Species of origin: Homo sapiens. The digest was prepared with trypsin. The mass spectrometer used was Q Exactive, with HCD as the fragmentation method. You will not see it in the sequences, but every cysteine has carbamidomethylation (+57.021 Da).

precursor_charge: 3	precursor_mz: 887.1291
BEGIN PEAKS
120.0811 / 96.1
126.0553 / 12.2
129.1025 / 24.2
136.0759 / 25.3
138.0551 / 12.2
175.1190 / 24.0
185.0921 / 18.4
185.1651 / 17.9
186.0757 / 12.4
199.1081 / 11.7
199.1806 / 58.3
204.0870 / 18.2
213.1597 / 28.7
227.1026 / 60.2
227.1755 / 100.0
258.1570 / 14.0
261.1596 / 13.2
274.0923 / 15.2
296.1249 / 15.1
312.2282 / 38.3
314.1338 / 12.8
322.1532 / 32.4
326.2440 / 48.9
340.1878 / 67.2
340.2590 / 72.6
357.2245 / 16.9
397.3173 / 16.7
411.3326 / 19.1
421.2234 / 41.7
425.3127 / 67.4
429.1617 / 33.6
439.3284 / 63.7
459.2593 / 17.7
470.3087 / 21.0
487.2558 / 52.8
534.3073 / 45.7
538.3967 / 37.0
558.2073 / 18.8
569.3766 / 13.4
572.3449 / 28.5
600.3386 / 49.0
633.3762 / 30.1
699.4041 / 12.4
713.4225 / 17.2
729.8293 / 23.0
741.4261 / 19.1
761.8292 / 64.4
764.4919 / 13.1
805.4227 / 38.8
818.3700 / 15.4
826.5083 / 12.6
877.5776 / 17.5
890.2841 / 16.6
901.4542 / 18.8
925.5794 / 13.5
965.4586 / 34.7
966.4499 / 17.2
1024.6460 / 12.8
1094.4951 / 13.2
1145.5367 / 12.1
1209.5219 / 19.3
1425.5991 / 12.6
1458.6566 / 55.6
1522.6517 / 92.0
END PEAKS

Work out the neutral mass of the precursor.
Neutral mass: 2658.365 Da; formula: (m/z − 1.00728) × 3.

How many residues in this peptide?
The peptide has 23 residues.

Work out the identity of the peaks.
175.1190 = y1 | 322.1532 = y2 | 421.2234 = y3 | 534.3073 = y4 | 633.3762 = y5 | 805.4227 = y7 | 965.4586 = y8 | 1094.4951 = y9 | 1209.5219 = y10 | 1425.5991 = y12 | 1522.6517 = y13 | 761.8292 = y13(2+) | 818.3700 = y14(2+) | 227.1755 = b2 | 340.2590 = b3 | 439.3284 = b4 | 538.3967 = b5 | 764.4919 = b7 | 877.5776 = b8 | 1024.6460 = b9 | 258.1570 = y2-CH4SO | 357.2245 = y3-CH4SO | 470.3087 = y4-CH4SO | 569.3766 = y5-CH4SO | 741.4261 = y7-CH4SO | 901.4542 = y8-CH4SO | 1458.6566 = y13-CH4SO | 729.8293 = y13-CH4SO(2+) | 199.1806 = a2 | 411.3326 = a4 | 185.0921 = internal PS | 185.1651 = internal IV-CO | 199.1081 = internal PE-CO | 213.1597 = internal IV | 227.1026 = internal PE | 261.1596 = internal IF | 296.1249 = internal PSE-H2O | 312.2282 = internal IVV | 314.1338 = internal PSE | 326.2440 = internal LIV | 340.1878 = internal PEI | 425.3127 = internal LIVV | 429.1617 = internal PSED | 487.2558 = internal PEIF | 558.2073 = internal PSEDE | 600.3386 = internal PEIFL | 120.0811 = F immonium

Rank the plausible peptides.
ILIVVPEIFLPSEDECGDVLVM(ox)R - 0.99

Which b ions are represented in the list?
b2, b3, b4, b5, b7, b8 and b9.

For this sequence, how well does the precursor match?
The expected m/z is 887.1289, making the error +0.2 ppm.